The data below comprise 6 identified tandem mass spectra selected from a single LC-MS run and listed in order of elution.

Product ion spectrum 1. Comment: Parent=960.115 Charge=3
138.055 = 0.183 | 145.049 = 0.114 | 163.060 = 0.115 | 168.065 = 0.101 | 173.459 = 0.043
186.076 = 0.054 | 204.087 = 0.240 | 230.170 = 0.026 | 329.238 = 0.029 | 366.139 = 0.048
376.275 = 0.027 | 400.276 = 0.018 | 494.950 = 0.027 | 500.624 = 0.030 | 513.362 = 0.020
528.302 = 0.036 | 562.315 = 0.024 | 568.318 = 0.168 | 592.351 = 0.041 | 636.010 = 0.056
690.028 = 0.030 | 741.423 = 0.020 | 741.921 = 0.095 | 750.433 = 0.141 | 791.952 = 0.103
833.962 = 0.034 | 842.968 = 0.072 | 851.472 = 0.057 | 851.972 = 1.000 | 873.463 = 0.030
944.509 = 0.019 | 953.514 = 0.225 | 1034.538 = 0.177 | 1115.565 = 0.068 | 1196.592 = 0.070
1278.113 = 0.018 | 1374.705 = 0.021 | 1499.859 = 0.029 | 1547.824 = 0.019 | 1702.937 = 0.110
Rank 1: [TMT6plex]-VALN[Glycan:HexNAc2Hex6]GSHSEK[TMT6plex]
Probability: 0.90
Share of listed intensity explained: 78%
Peaks accounted for:
138.055 = 0.183 (ox HexNAc fragment) | 145.049 = 0.114 (unassigned) | 163.060 = 0.115 (unassigned) | 168.065 = 0.101 (ox HexNAc-2H2O) | 173.459 = 0.043 (unassigned)
186.076 = 0.054 (ox HexNAc-H2O) | 204.087 = 0.240 (ox HexNAc) | 230.170 = 0.026 (cleaved tag) | 329.238 = 0.029 (b1) | 366.139 = 0.048 (ox HexHexNAc)
376.275 = 0.027 (y1) | 400.276 = 0.018 (b2) | 494.950 = 0.027 (unassigned) | 500.624 = 0.030 (Y0^3) | 513.362 = 0.020 (b3)
528.302 = 0.036 (unassigned) | 562.315 = 0.024 (unassigned) | 568.318 = 0.168 (Y1^3) | 592.351 = 0.041 (y3) | 636.010 = 0.056 (Y2^3)
690.028 = 0.030 (Y3^3) | 741.423 = 0.020 (unassigned) | 741.921 = 0.095 (unassigned) | 750.433 = 0.141 (Y0^2) | 791.952 = 0.103 (unassigned)
833.962 = 0.034 (unassigned) | 842.968 = 0.072 (unassigned) | 851.472 = 0.057 (unassigned) | 851.972 = 1.000 (Y1^2) | 873.463 = 0.030 (y6)
944.509 = 0.019 (unassigned) | 953.514 = 0.225 (Y2^2) | 1034.538 = 0.177 (Y3^2) | 1115.565 = 0.068 (Y4^2) | 1196.592 = 0.070 (Y5^2)
1278.113 = 0.018 (unassigned) | 1374.705 = 0.021 (unassigned) | 1499.859 = 0.029 (Y0) | 1547.824 = 0.019 (unassigned) | 1702.937 = 0.110 (Y1)

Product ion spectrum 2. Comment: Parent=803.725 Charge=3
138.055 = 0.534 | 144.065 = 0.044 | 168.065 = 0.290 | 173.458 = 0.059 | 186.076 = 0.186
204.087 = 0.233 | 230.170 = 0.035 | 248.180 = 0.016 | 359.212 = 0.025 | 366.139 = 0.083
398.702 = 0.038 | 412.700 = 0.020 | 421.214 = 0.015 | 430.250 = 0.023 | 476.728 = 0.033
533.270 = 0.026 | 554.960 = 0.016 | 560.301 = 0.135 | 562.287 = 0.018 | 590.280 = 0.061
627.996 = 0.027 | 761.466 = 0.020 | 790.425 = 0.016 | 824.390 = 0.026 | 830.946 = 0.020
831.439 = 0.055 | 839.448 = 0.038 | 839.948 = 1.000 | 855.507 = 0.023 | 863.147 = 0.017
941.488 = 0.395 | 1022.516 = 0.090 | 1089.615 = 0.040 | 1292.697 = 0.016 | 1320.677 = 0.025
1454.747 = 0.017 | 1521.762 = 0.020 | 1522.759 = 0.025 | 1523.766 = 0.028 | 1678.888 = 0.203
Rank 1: [TMT6plex]-EAC[Carbamidomethyl]PHQLLT[Glycan:O-HexNAc2Hex2]QPR
Probability: 0.90
Share of listed intensity explained: 87%
Peaks accounted for:
138.055 = 0.534 (ox HexNAc fragment) | 144.065 = 0.044 (ox HexNAc fragment) | 168.065 = 0.290 (ox HexNAc-2H2O) | 173.458 = 0.059 (unassigned) | 186.076 = 0.186 (ox HexNAc-H2O)
204.087 = 0.233 (ox HexNAc) | 230.170 = 0.035 (cleaved tag) | 248.180 = 0.016 (unassigned) | 359.212 = 0.025 (b1) | 366.139 = 0.083 (ox HexHexNAc)
398.702 = 0.038 (unassigned) | 412.700 = 0.020 (b5^2) | 421.214 = 0.015 (unassigned) | 430.250 = 0.023 (b2) | 476.728 = 0.033 (b6^2)
533.270 = 0.026 (b7^2) | 554.960 = 0.016 (unassigned) | 560.301 = 0.135 (Y0^3) | 562.287 = 0.018 (a3) | 590.280 = 0.061 (b3)
627.996 = 0.027 (Y1^3) | 761.466 = 0.020 (unassigned) | 790.425 = 0.016 (unassigned) | 824.390 = 0.026 (b5) | 830.946 = 0.020 (unassigned)
831.439 = 0.055 (unassigned) | 839.448 = 0.038 (unassigned) | 839.948 = 1.000 (Y0^2) | 855.507 = 0.023 (y7) | 863.147 = 0.017 (unassigned)
941.488 = 0.395 (Y1^2) | 1022.516 = 0.090 (unassigned) | 1089.615 = 0.040 (y9) | 1292.697 = 0.016 (unassigned) | 1320.677 = 0.025 (y11)
1454.747 = 0.017 (unassigned) | 1521.762 = 0.020 (unassigned) | 1522.759 = 0.025 (unassigned) | 1523.766 = 0.028 (unassigned) | 1678.888 = 0.203 (Y0)

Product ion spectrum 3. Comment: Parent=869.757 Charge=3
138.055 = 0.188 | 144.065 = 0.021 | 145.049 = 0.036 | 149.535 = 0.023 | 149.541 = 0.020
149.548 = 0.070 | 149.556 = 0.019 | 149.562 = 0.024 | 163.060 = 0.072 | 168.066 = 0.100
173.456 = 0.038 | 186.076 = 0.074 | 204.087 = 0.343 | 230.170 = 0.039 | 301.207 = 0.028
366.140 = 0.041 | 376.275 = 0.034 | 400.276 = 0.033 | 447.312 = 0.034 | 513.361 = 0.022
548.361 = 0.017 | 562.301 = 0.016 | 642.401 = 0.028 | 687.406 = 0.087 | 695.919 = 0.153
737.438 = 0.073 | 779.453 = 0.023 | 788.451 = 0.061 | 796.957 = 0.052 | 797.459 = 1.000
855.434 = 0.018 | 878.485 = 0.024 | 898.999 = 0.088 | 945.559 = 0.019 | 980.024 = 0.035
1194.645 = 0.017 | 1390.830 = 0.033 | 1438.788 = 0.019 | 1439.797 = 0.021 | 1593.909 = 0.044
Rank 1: [TMT6plex]-AVLEN[Glycan:HexNAc2Hex5]STAK[TMT6plex]
Probability: 0.90
Share of listed intensity explained: 77%
Peaks accounted for:
138.055 = 0.188 (ox HexNAc fragment) | 144.065 = 0.021 (ox HexNAc fragment) | 145.049 = 0.036 (unassigned) | 149.535 = 0.023 (unassigned) | 149.541 = 0.020 (unassigned)
149.548 = 0.070 (unassigned) | 149.556 = 0.019 (unassigned) | 149.562 = 0.024 (unassigned) | 163.060 = 0.072 (unassigned) | 168.066 = 0.100 (ox HexNAc-2H2O)
173.456 = 0.038 (unassigned) | 186.076 = 0.074 (ox HexNAc-H2O) | 204.087 = 0.343 (ox HexNAc) | 230.170 = 0.039 (cleaved tag) | 301.207 = 0.028 (b1)
366.140 = 0.041 (ox HexHexNAc) | 376.275 = 0.034 (y1) | 400.276 = 0.033 (b2) | 447.312 = 0.034 (y2) | 513.361 = 0.022 (b3)
548.361 = 0.017 (y3) | 562.301 = 0.016 (unassigned) | 642.401 = 0.028 (b4) | 687.406 = 0.087 (unassigned) | 695.919 = 0.153 (Y0^2)
737.438 = 0.073 (unassigned) | 779.453 = 0.023 (unassigned) | 788.451 = 0.061 (unassigned) | 796.957 = 0.052 (unassigned) | 797.459 = 1.000 (Y1^2)
855.434 = 0.018 (unassigned) | 878.485 = 0.024 (y6) | 898.999 = 0.088 (Y2^2) | 945.559 = 0.019 (unassigned) | 980.024 = 0.035 (Y3^2)
1194.645 = 0.017 (unassigned) | 1390.830 = 0.033 (Y0) | 1438.788 = 0.019 (unassigned) | 1439.797 = 0.021 (unassigned) | 1593.909 = 0.044 (Y1)

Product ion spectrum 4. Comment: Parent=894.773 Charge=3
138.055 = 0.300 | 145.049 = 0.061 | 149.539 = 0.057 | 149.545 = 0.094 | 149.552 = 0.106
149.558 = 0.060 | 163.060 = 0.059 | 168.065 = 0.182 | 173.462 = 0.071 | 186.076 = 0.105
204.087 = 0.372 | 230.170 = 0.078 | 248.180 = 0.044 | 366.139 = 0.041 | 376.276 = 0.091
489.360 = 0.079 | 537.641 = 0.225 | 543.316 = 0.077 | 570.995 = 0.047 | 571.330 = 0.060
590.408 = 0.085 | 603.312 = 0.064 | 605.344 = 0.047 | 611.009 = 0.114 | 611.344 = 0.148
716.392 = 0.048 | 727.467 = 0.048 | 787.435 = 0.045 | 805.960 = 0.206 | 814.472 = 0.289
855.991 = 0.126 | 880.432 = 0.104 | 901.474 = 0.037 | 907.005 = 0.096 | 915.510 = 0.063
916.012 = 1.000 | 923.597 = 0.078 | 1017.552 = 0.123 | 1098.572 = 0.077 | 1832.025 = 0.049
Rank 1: [TMT6plex]-NMQIAN[Glycan:HexNAc2Hex4]HTLK[TMT6plex]
Probability: 0.90
Share of listed intensity explained: 67%
Peaks accounted for:
138.055 = 0.300 (ox HexNAc fragment) | 145.049 = 0.061 (unassigned) | 149.539 = 0.057 (unassigned) | 149.545 = 0.094 (unassigned) | 149.552 = 0.106 (unassigned)
149.558 = 0.060 (unassigned) | 163.060 = 0.059 (unassigned) | 168.065 = 0.182 (ox HexNAc-2H2O) | 173.462 = 0.071 (unassigned) | 186.076 = 0.105 (ox HexNAc-H2O)
204.087 = 0.372 (ox HexNAc) | 230.170 = 0.078 (cleaved tag) | 248.180 = 0.044 (unassigned) | 366.139 = 0.041 (ox HexHexNAc) | 376.276 = 0.091 (y1)
489.360 = 0.079 (y2) | 537.641 = 0.225 (unassigned) | 543.316 = 0.077 (Y0^3) | 570.995 = 0.047 (unassigned) | 571.330 = 0.060 (unassigned)
590.408 = 0.085 (y3) | 603.312 = 0.064 (b3) | 605.344 = 0.047 (unassigned) | 611.009 = 0.114 (Y1^3) | 611.344 = 0.148 (Y1^3 iso1)
716.392 = 0.048 (b4) | 727.467 = 0.048 (y4) | 787.435 = 0.045 (b5) | 805.960 = 0.206 (unassigned) | 814.472 = 0.289 (Y0^2)
855.991 = 0.126 (unassigned) | 880.432 = 0.104 (unassigned) | 901.474 = 0.037 (b6) | 907.005 = 0.096 (unassigned) | 915.510 = 0.063 (unassigned)
916.012 = 1.000 (Y1^2) | 923.597 = 0.078 (unassigned) | 1017.552 = 0.123 (Y2^2) | 1098.572 = 0.077 (Y3^2) | 1832.025 = 0.049 (unassigned)

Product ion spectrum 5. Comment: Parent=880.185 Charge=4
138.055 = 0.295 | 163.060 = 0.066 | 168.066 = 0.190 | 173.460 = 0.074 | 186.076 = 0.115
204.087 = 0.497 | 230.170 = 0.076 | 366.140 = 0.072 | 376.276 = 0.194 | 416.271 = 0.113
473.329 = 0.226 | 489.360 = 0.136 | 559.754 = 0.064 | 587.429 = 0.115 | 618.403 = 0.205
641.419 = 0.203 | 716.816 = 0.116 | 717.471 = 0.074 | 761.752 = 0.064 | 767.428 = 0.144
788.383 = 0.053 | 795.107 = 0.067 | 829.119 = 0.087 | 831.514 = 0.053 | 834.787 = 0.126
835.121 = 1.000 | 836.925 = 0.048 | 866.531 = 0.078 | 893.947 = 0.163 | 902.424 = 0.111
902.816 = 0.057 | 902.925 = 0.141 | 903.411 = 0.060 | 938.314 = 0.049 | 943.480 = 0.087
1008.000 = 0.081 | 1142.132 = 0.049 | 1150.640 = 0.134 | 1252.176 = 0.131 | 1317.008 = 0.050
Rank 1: [TMT6plex]-K[TMT6plex]PGYN[Glycan:HexNAc2Hex5]GSC[Carbamidomethyl]FNVEIK[TMT6plex] picked at isotope +1
Probability: 0.90
Share of listed intensity explained: 62%
Peaks accounted for:
138.055 = 0.295 (ox HexNAc fragment) | 163.060 = 0.066 (unassigned) | 168.066 = 0.190 (ox HexNAc-2H2O) | 173.460 = 0.074 (unassigned) | 186.076 = 0.115 (ox HexNAc-H2O)
204.087 = 0.497 (ox HexNAc) | 230.170 = 0.076 (cleaved tag) | 366.140 = 0.072 (ox HexHexNAc) | 376.276 = 0.194 (y1) | 416.271 = 0.113 (unassigned)
473.329 = 0.226 (unassigned) | 489.360 = 0.136 (y2) | 559.754 = 0.064 (unassigned) | 587.429 = 0.115 (b1) | 618.403 = 0.205 (y3)
641.419 = 0.203 (unassigned) | 716.816 = 0.116 (unassigned) | 717.471 = 0.074 (y4) | 761.752 = 0.064 (unassigned) | 767.428 = 0.144 (Y0^3)
788.383 = 0.053 (unassigned) | 795.107 = 0.067 (unassigned) | 829.119 = 0.087 (unassigned) | 831.514 = 0.053 (y5) | 834.787 = 0.126 (unassigned)
835.121 = 1.000 (Y1^3) | 836.925 = 0.048 (unassigned) | 866.531 = 0.078 (unassigned) | 893.947 = 0.163 (unassigned) | 902.424 = 0.111 (unassigned)
902.816 = 0.057 (Y2^3) | 902.925 = 0.141 (unassigned) | 903.411 = 0.060 (unassigned) | 938.314 = 0.049 (unassigned) | 943.480 = 0.087 (unassigned)
1008.000 = 0.081 (unassigned) | 1142.132 = 0.049 (unassigned) | 1150.640 = 0.134 (Y0^2) | 1252.176 = 0.131 (Y1^2) | 1317.008 = 0.050 (unassigned)

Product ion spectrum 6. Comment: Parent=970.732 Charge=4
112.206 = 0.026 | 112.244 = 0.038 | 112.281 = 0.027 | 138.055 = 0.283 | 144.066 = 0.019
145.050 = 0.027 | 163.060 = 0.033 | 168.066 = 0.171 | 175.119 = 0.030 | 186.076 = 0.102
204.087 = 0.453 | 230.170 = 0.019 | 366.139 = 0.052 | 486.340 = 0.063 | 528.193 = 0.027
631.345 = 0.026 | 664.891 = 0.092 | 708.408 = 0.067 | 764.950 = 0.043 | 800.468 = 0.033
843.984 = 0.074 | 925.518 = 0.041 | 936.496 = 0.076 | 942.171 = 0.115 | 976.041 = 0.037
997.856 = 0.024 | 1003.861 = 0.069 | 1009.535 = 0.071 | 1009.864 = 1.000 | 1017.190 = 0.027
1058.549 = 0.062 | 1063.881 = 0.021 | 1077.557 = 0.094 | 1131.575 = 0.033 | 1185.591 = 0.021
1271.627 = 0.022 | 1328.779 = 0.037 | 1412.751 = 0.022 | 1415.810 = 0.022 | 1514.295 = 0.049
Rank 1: [TMT6plex]-C[Carbamidomethyl]LQNETYSALSPGK[TMT6plex]SEDVVLR carrying about 1054 Da of N-glycan of unsettled composition, taking the precursor as the M+1 isotope peak
Probability: 0.90
Peaks accounted for:
112.206 = 0.026 (unassigned) | 112.244 = 0.038 (unassigned) | 112.281 = 0.027 (unassigned) | 138.055 = 0.283 (ox HexNAc fragment) | 144.066 = 0.019 (ox HexNAc fragment)
145.050 = 0.027 (unassigned) | 163.060 = 0.033 (unassigned) | 168.066 = 0.171 (ox HexNAc-2H2O) | 175.119 = 0.030 (y1) | 186.076 = 0.102 (ox HexNAc-H2O)
204.087 = 0.453 (ox HexNAc) | 230.170 = 0.019 (cleaved tag) | 366.139 = 0.052 (ox HexHexNAc) | 486.340 = 0.063 (y4) | 528.193 = 0.027 (ox Hex2HexNAc)
631.345 = 0.026 (b3) | 664.891 = 0.092 (y10^2) | 708.408 = 0.067 (y11^2) | 764.950 = 0.043 (y12^2) | 800.468 = 0.033 (y13^2)
843.984 = 0.074 (y14^2) | 925.518 = 0.041 (y15^2) | 936.496 = 0.076 (unassigned) | 942.171 = 0.115 (Y0^3) | 976.041 = 0.037 (y16^2)
997.856 = 0.024 (unassigned) | 1003.861 = 0.069 (unassigned) | 1009.535 = 0.071 (unassigned) | 1009.864 = 1.000 (Y1^3) | 1017.190 = 0.027 (unassigned)
1058.549 = 0.062 (unassigned) | 1063.881 = 0.021 (unassigned) | 1077.557 = 0.094 (Y2^3) | 1131.575 = 0.033 (Y3^3) | 1185.591 = 0.021 (Y4^3)
1271.627 = 0.022 (unassigned) | 1328.779 = 0.037 (y10) | 1412.751 = 0.022 (Y0^2) | 1415.810 = 0.022 (y11) | 1514.295 = 0.049 (Y1^2)

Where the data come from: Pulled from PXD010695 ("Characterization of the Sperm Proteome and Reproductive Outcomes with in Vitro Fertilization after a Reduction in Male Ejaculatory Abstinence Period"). The biological material was derived from Homo sapiens. Proteolysis was carried out with trypsin. Instrument and fragmentation method: Orbitrap Fusion, HCD.